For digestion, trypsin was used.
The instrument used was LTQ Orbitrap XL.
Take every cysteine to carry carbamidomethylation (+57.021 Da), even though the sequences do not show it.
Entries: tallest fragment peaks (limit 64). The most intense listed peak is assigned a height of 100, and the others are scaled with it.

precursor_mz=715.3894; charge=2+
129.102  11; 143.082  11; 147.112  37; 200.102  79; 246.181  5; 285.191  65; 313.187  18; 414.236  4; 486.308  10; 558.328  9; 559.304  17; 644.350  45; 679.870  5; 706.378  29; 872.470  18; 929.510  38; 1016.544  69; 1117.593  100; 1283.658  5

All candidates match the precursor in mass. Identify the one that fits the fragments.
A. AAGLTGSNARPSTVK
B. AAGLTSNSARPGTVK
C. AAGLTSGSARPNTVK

Option C. Matched b and y ions by option: 12 for A, 13 for B and 15 for C.

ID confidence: 99%
Peak annotations:
* 129.102 = y1-H2O
* 143.082 = b2
* 147.112 = y1
* 200.102 = b3
* 246.181 = y2
* 285.191 = a4
* 313.187 = b4
* 414.236 = b5
* 558.328 = y5
* 559.304 = y11++
* 644.350 = y13++
* 679.870 = y14++
* 706.378 = precursor-H2O++
* 872.470 = b10
* 929.510 = y9
* 1016.544 = y10
* 1117.593 = y11
* 1283.658 = b14